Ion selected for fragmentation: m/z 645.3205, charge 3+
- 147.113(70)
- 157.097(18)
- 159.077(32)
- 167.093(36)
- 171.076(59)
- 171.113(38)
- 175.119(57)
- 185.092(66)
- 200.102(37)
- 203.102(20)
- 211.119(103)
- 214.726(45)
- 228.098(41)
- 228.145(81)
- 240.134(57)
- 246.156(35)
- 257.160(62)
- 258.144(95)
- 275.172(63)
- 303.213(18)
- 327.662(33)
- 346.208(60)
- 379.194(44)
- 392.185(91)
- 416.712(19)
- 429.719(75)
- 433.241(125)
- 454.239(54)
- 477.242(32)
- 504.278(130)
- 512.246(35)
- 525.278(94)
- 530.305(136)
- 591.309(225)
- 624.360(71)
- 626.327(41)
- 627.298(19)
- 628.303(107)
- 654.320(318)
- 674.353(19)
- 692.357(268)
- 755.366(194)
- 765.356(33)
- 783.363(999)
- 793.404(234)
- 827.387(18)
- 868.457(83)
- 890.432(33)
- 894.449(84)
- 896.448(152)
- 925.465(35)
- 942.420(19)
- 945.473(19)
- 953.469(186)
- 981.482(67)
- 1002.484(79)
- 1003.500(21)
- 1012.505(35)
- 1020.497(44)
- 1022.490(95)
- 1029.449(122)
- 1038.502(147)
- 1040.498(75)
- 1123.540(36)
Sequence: ARPEAEEIGSTTTSASAQK (0.99)
Elemental formula: C78H132N24O33
Precursor mass error: +0.4 ppm
Bonds covered: 16 of 18
From protein: Signal peptidase complex subunit 1 (DPMN_119604, A0A9D4JS31)
Species: Dreissena polymorpha
Order not shown by the fragments: A1-R2, P3-E4
Fragment annotation:
- 147.113(70) <y1>
- 157.097(18) <unassigned>
- 159.077(32) <internal SA>
- 167.093(36) <unassigned>
- 171.076(59) <unassigned>
- 171.113(38) <internal IG>
- 175.119(57) <unassigned>
- 185.092(66) <internal TT-H2O>
- 200.102(37) <internal AQ>
- 203.102(20) <internal TT>
- 211.119(103) <b2-NH3>
- 214.726(45) <unassigned>
- 228.098(41) <unassigned>
- 228.145(81) <b2>
- 240.134(57) <unassigned>
- 246.156(35) <unassigned>
- 257.160(62) <y2-H2O>
- 258.144(95) <y2-NH3>
- 275.172(63) <y2>
- 303.213(18) <unassigned>
- 327.662(33) <b6 2+>
- 346.208(60) <y3>
- 379.194(44) <unassigned>
- 392.185(91) <b7 2+>
- 416.712(19) <unassigned>
- 429.719(75) <unassigned>
- 433.241(125) <y4>
- 454.239(54) <b4>
- 477.242(32) <b9 2+>
- 504.278(130) <y5>
- 512.246(35) <b10-NH3 2+>
- 525.278(94) <b5>
- 530.305(136) <unassigned>
- 591.309(225) <y6>
- 624.360(71) <unassigned>
- 626.327(41) <a6>
- 627.298(19) <unassigned>
- 628.303(107) <unassigned>
- 654.320(318) <b6>
- 674.353(19) <y7-H2O>
- 692.357(268) <y7>
- 755.366(194) <a7>
- 765.356(33) <b7-H2O>
- 783.363(999) <b7>
- 793.404(234) <y8>
- 827.387(18) <unassigned>
- 868.457(83) <a8>
- 890.432(33) <unassigned>
- 894.449(84) <y9>
- 896.448(152) <b8>
- 925.465(35) <unassigned>
- 942.420(19) <unassigned>
- 945.473(19) <unassigned>
- 953.469(186) <b9>
- 981.482(67) <y10>
- 1002.484(79) <unassigned>
- 1003.500(21) <unassigned>
- 1012.505(35) <a10>
- 1020.497(44) <y11-H2O>
- 1022.490(95) <b10-H2O>
- 1029.449(122) <unassigned>
- 1038.502(147) <y11>
- 1040.498(75) <b10>
- 1123.540(36) <b11-H2O>

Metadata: The sample comes from Dreissena polymorpha. Protease for the digest: trypsin. Mass spectrometer used: Q Exactive.